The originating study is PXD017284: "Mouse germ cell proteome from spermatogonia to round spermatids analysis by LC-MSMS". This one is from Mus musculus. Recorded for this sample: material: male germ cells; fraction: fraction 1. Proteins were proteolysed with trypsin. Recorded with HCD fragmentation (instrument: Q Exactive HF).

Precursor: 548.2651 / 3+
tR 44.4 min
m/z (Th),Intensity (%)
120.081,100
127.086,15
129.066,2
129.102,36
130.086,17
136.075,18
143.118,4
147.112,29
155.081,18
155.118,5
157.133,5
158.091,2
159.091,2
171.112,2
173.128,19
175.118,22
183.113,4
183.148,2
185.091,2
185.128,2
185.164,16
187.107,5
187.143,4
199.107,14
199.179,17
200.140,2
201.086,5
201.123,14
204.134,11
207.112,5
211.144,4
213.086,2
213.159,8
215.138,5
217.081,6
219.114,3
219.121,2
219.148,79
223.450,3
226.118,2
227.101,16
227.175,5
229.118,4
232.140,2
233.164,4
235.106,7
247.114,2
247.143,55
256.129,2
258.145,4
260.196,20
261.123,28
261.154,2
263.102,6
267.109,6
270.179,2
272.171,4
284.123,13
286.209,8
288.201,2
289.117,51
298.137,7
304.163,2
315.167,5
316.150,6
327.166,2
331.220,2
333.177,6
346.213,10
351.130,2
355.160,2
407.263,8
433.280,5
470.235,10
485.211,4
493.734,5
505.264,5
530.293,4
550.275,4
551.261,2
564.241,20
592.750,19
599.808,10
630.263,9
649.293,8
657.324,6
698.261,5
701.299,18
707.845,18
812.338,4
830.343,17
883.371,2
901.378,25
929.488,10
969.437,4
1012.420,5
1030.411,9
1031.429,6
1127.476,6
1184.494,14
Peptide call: VFVLGPEAEAC[Carbamidomethyl]HEGK (confidence 0.99)
Molecular formula: C72H111N19O23S | Monoisotopic mass: 1641.7821 Da | Precursor error: -5.2 ppm | Intensity explained: 61% | Organism: Mus musculus
Fragment ions:
  120.081 immonium F
  127.086 internal GP-CO
  129.102 y1-H2O
  130.086 y1-NH3
  143.118 internal LG-CO
  147.112 y1
  155.081 internal GP
  171.112 internal LG
  185.164 internal VL-CO
  187.107 y2-NH3
  199.107 internal PE-CO
  201.086 internal EA
  204.134 y2
  213.159 internal VL
  219.148 a2
  227.101 internal PE
  247.143 b2
  267.109 internal HE
  270.179 internal VLG
  284.123 internal GPE
  298.137 internal PEA
  315.167 y3-H2O
  316.150 y3-NH3
  333.177 y3
  346.213 b3
  355.160 internal GPEA
  470.235 y4
  564.241 y10²⁺
  592.750 y11²⁺
  630.263 y5
  649.293 y12²⁺
  701.299 y6
  812.338 y7-H2O
  830.343 y7
  883.371 y8-H2O
  901.378 y8
  1012.420 y9-H2O
  1030.411 y9
  1127.476 y10
  1184.494 y11